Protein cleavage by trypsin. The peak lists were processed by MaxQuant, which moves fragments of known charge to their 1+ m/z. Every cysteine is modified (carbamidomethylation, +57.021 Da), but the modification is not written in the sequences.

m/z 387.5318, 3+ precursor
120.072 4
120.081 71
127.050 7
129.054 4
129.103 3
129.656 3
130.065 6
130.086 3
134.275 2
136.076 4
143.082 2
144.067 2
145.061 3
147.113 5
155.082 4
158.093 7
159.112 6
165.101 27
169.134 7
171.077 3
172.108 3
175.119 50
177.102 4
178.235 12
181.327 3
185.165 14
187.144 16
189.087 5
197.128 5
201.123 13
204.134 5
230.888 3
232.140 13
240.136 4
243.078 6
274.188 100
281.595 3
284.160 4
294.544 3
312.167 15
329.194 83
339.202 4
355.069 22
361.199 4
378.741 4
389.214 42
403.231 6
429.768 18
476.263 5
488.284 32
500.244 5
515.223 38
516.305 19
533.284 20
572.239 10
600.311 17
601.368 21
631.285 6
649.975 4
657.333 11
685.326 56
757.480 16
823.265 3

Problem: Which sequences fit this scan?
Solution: {"GERGDIGFPGR": "high, 99%"}

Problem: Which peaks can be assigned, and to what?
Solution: [(175.119, "y1"), (232.140, "y2"), (329.194, "y3"), (165.101, "y3^2"), (476.263, "y4"), (533.284, "y5"), (515.223, "b5"), (685.326, "b7"), (158.093, "y1-NH3"), (312.167, "y3-NH3"), (657.333, "a7"), (155.082, "PG internal"), (120.081, "imm F")]

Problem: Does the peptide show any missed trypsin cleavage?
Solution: Count: 1. Location: after R3.